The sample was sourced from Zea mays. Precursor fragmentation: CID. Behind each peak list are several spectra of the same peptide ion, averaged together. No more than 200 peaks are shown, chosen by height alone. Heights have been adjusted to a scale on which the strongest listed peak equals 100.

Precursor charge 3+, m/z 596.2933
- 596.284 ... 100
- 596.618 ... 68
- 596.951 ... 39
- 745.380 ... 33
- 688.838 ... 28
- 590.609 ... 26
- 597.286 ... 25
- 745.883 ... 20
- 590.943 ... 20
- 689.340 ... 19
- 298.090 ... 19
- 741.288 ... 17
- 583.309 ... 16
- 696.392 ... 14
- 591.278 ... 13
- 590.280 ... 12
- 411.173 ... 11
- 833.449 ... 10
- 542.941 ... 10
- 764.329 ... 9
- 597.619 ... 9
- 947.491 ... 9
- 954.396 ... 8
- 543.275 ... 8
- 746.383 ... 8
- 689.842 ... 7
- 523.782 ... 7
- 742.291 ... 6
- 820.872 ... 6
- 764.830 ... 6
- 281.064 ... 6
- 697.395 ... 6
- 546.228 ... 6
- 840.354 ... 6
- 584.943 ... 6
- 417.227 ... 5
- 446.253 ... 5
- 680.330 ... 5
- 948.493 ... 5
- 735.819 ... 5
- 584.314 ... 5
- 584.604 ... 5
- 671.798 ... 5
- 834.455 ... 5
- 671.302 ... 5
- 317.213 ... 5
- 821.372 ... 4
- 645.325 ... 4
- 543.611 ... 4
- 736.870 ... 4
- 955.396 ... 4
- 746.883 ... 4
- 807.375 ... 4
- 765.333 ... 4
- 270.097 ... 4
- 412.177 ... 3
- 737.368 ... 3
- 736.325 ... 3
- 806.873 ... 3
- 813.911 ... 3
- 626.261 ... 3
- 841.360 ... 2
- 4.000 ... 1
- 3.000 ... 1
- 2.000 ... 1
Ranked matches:
1) C[+57.0215]HISQDVNHLHEGIK, 99%
Formula: C75H119N25O24S
Monoisotopic mass: 1785.8581 Da
Backbone bonds with an ion: 14 of 14
Order not fixed by the main ion series: none
Explained peaks:
- y3, 317.213
- y4, 446.253
- y5, 583.309
- y6, 696.392
- y7, 833.449
- y7^2+, 417.227
- y8, 947.491
- y9^2+, 523.782
- y11^2+, 645.325
- y12^2+, 688.838
- y13^2+, 745.380
- y14^2+, 813.911
- y14^3+, 542.941
- b2, 298.090
- b3, 411.173
- b5, 626.261
- b6, 741.288
- b7, 840.354
- b8, 954.396
- b9^2+, 546.228
- b11^2+, 671.302
- b12^2+, 735.819
- b13^2+, 764.329
- b14^2+, 820.872
- y12-NH3^2+, 680.330
- y13-NH3^2+, 736.870
- a2, 270.097
- parent-H2O^3+, 590.280
- parent-NH3^3+, 590.609
- parent^3+, 596.284
- b3 M+1, 412.177
- y14^3+ M+1, 543.275
- y14^3+ M+2, 543.611
- y5 M+1, 584.314
- parent-NH3^3+ M+1, 590.943
- parent-NH3^3+ M+2, 591.278
- parent^3+ M+1, 596.618
- parent^3+ M+2, 596.951
- parent^3+ M+3, 597.286
- b11^2+ M+1, 671.798
- y12^2+ M+1, 689.340
- y12^2+ M+2, 689.842
- y6 M+1, 697.395
- b12^2+ M+1, 736.325
- y13-NH3^2+ M+1, 737.368
- b6 M+1, 742.291
- y13^2+ M+1, 745.883
- y13^2+ M+2, 746.383
- y13^2+ M+3, 746.883
- b13^2+ M+1, 764.830
- b13^2+ M+2, 765.333
- b14^2+ M+1, 821.372
- y7 M+1, 834.455
- b7 M+1, 841.360
- y8 M+1, 948.493
- b8 M+1, 955.396